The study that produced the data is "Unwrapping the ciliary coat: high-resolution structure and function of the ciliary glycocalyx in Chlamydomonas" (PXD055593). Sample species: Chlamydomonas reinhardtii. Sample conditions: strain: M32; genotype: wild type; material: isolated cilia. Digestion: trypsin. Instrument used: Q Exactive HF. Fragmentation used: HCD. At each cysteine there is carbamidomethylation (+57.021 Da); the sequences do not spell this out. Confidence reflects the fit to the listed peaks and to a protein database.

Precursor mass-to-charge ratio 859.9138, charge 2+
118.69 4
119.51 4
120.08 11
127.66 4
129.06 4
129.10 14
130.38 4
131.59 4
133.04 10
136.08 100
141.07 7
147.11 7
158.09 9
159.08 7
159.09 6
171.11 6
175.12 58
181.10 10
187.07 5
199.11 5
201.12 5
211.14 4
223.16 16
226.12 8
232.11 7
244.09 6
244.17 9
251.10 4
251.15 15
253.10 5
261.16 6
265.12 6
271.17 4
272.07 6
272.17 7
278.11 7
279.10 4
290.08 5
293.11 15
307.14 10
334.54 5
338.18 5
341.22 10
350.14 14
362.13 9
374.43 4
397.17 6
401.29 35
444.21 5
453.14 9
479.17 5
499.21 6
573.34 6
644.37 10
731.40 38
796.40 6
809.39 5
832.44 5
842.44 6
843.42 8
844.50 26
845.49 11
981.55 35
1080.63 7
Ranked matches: {"ADYECVHLSAGDLLR": 0.99}
Theoretical neutral mass: 1717.8094 Da
Observed mass: 1717.813 Da
What each peak is: 136.08 imm. Y; 175.12 y1; 731.40 y7; 981.55 y9; 401.29 y3; 844.50 y8; 223.16 internal HL-CO; 293.11 internal YE; 251.15 internal HL; 350.14 b3; 644.37 y6; 133.04 imm. C(cam); 158.09 y1-NH3; 453.14 internal YEC; 159.08 a2; 1080.63 y10; 397.17 internal CVH; 573.34 y5; 265.12 internal YE-CO; 272.07 internal EC-H2O; 244.09 internal AGD; 201.12 internal LS; 187.07 b2; 338.18 internal HLS; 479.17 b4; 290.08 internal EC; 251.10 internal DY-CO; 271.17 y2-NH3; 129.06 internal AG; 279.10 internal DY